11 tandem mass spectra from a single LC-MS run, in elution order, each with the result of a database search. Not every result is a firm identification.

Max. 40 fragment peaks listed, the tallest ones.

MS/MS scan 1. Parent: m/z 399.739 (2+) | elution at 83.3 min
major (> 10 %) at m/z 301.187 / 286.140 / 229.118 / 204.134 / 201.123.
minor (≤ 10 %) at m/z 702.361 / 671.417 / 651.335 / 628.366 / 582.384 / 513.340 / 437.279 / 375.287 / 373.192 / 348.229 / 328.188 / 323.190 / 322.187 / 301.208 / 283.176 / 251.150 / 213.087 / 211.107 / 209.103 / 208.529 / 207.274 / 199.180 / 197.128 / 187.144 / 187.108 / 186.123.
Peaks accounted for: y2 204.134, y3 301.187, y5 513.340, y6 628.366, b3 286.140, y2-18 186.123, y2-17 187.108, y3-18 283.176, int. VP 197.128, int. LD-28 201.123, int. LD 229.118, int. DIV 328.188
Peptide call: GLDIVPGK - 99%
Species: Chlorobaculum tepidum

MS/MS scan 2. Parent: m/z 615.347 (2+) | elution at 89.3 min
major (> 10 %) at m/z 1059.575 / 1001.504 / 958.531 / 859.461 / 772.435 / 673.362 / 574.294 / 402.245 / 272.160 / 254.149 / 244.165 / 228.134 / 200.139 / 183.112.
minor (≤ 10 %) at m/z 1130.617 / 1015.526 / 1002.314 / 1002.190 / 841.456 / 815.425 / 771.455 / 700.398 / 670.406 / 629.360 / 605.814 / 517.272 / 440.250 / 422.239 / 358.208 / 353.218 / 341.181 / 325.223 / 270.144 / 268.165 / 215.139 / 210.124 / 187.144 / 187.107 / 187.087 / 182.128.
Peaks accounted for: y3 402.245, y4 517.272, y5 574.294, y6 673.362, y7 772.435, y8 859.461, y9 958.531, y10 1059.575, y11 1130.617, b3 272.160, y8-18 841.456, b3-18 254.149, b4-18 353.218, b5-18 440.250, a3 244.165, int. VS 187.107
Peptide call: VATVSVVGDNLR - 99%
Species: Chlorobaculum tepidum
Probable co-eluting peptide: QVWDASAINPK (2+, m/z 614.82): b2 228.134, y3 358.208, y6 629.360, y7 700.398, y8 815.425, y9 1001.504

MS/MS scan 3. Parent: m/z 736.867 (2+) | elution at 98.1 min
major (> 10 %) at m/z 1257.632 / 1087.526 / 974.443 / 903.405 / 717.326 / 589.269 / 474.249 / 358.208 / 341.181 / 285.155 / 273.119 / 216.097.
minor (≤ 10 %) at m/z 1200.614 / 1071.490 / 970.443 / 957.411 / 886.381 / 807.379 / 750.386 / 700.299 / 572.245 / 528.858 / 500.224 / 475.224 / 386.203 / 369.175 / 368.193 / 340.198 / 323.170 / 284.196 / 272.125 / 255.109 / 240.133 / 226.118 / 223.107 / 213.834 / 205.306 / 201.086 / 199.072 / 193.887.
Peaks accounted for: y4 475.224, y5 589.269, y6 717.326, y7 903.405, y8 974.443, y9 1087.526, y10 1200.614, y11 1257.632, b2 216.097, b3 273.119, b4 386.203, y5-17 572.245, y6-17 700.299, y7-17 886.381, y8-17 957.411, b2-17 199.072, b3-18 255.109, b4-18 368.193, b4-17 369.175, a4 358.208, int. GLL 284.196, int. NGL 285.155, int. AWQN 500.224
Peptide call: TNGLLAWQNGNER - 99%
Species: Chlorobaculum tepidum

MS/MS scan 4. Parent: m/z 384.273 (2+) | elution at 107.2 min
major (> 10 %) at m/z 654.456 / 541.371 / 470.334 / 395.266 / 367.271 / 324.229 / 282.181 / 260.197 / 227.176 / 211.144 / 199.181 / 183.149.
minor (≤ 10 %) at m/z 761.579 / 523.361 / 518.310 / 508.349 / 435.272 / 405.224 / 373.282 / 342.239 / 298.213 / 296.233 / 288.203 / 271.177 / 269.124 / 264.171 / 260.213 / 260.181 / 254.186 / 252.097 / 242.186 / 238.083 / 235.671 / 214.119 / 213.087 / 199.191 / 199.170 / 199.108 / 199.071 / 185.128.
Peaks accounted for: y2 260.197, y3 373.282, y4 470.334, y4^2+ 235.671, y5 541.371, y6 654.456, b2 227.176, b3 298.213, b4 395.266, b5 508.349, y2-18 242.186, a2 199.181, a4 367.271, int. PI-28 183.149, int. LA 185.128, int. PI 211.144, int. LAP 282.181, int. PII 324.229
Peptide call: LLAPIIK - 99%
Species: Chlorobaculum tepidum

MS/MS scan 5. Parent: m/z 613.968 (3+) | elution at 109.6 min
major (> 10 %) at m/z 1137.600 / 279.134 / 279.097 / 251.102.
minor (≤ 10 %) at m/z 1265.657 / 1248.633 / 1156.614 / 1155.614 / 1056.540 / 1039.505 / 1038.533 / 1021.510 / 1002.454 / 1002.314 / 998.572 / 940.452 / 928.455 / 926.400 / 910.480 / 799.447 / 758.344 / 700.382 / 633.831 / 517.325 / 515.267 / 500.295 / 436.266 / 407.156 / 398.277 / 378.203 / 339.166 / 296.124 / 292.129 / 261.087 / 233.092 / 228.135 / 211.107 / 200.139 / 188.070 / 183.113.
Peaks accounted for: y2 279.134, y3 378.203, b2 279.097, b3 407.156, b2-18 261.087, a2 251.102, int. QV-28 200.139, int. QV 228.135, int. YQ 292.129, int. GIKV 398.277, int. HGIK 436.266
Peptide call: DYQVQETYHGIKVPY - 90%
Species: Chlorobaculum tepidum

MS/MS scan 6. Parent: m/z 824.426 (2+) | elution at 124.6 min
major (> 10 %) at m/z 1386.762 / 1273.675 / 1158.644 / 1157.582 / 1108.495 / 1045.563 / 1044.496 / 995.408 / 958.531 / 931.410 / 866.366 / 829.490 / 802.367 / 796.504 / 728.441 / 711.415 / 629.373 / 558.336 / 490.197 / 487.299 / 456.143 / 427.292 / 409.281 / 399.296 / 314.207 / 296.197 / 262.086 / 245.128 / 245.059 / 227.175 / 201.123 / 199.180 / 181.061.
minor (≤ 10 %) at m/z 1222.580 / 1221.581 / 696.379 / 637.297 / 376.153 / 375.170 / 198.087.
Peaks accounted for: y5 487.299, y6 558.336, y7 629.373, y8 728.441, y9 829.490, y10 958.531, y11 1045.563, y12 1158.644, y13 1273.675, y14 1386.762, b2 262.086, b3 375.170, b4 490.197, y8-17 711.415, b2-64 198.087, b2-17 245.059, int. LS 201.123, int. M(ox)LD 376.153
Peptide call: NM(ox)LDLSETVAAGALAR - 99%
Species: Chlorobaculum tepidum
Probable co-eluting peptide: ILSILIENDSAM(ox)NAK (2+, m/z 824.43): b2 227.175, b3 314.207, b4 427.292, y6 637.297, y8 866.366, y9 995.408, y10 1108.495, y11 1221.581

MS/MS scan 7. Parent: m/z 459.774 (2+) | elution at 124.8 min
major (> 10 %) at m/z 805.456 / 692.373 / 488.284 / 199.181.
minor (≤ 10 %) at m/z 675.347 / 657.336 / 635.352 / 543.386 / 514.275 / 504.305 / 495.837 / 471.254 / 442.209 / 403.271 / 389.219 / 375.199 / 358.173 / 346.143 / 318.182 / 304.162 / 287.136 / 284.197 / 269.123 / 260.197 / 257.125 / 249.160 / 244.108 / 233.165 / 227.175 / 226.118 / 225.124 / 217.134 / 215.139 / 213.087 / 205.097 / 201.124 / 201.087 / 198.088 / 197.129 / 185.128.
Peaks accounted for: y2 304.162, y3 375.199, y4 488.284, y5 635.352, y5^2+ 318.182, y6 692.373, y7 805.456, b2 227.175, b3 284.197, y2-17 287.136, y3-17 358.173, y4-17 471.254, y6-17 675.347, a2 199.181, int. LA 185.128, int. AE 201.087, int. GF 205.097, int. GFLA 389.219
Peptide call: ILGFLAER - 99%
Species: Chlorobaculum tepidum

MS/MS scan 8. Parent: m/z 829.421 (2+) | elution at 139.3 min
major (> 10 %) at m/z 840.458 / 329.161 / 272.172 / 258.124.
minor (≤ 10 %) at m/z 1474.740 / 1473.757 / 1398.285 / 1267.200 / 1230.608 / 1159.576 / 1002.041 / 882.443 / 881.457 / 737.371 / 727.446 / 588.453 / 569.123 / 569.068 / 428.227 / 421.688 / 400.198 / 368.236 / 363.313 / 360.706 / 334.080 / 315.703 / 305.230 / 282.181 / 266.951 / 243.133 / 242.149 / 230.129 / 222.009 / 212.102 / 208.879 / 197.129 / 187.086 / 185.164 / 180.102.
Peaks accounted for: y2 272.172, y8 840.458, y11 1159.576, y12 1230.608, b2 258.124, b3 329.161, b4 428.227, a2 230.129, int. AVA 242.149, int. PAI 282.181
Peptide call: AWAVAGFDPAITADPR - 90%
Species: Chlorobaculum tepidum

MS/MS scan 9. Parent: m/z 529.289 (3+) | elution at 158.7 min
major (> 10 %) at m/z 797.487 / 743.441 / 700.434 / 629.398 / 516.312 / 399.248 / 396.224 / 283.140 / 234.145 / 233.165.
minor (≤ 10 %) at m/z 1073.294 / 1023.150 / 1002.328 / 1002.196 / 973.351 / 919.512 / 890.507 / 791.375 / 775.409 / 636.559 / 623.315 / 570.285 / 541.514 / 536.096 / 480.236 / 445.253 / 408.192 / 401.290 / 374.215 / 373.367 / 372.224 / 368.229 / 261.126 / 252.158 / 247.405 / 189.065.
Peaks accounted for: y2 234.145, y6 743.441, y6^2+ 372.224, y7 890.507
Peptide call: AAM(ox)LVGHFPWLLSK - 60%; else another sequence or form - 40%

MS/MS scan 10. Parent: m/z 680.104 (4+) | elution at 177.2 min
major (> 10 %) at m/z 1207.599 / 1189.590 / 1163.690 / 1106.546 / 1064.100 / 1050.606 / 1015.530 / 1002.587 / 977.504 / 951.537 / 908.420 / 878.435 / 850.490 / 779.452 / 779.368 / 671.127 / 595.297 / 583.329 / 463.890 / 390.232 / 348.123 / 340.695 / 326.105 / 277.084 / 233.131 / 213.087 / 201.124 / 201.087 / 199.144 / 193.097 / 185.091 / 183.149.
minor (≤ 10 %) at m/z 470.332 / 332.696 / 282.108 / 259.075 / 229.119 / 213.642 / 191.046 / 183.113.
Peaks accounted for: y5 583.329, y6^2+ 340.695, y7 779.452, y7^2+ 390.232, y8 850.490, y9 951.537, y10 1050.606, y11 1163.690, b2 199.144, b8 878.435, b9 977.504, b10 1106.546, b11 1207.599, b11-18 1189.590, b11-18^2+ 595.297, int. VT-18 183.113, int. PS 185.091, int. AE 201.087, int. VT 201.124, int. VE 229.119, int. EM(ox)-18 259.075, int. EM(ox) 277.084, int. AEM(ox) 348.123
Peptide call: VVENLHDAVETAEM(ox)IVTAVPSHALR - 99%
Species: Chlorobaculum tepidum

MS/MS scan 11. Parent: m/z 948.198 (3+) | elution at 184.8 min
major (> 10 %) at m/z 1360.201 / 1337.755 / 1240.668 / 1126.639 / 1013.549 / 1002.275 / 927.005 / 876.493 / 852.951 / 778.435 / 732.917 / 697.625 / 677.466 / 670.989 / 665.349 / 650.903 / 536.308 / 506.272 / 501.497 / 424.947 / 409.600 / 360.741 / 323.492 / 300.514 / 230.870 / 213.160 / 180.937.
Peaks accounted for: y4 506.272, y8 876.493, y9 1013.549, y10 1126.639, y11 1240.668, y17^2+ 927.005, b2 213.160, b5 536.308, int. PPEVLE 665.349
Peptide call: VLPPEVLELPPLGTFNLHGSLLPAYR - 90%
Species: Chlorobaculum tepidum

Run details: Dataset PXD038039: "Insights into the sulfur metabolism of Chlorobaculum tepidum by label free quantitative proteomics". Origin (species): Chlorobaculum tepidum TLS. The proteins were cleaved with trypsin. Fragmentation method: HCD.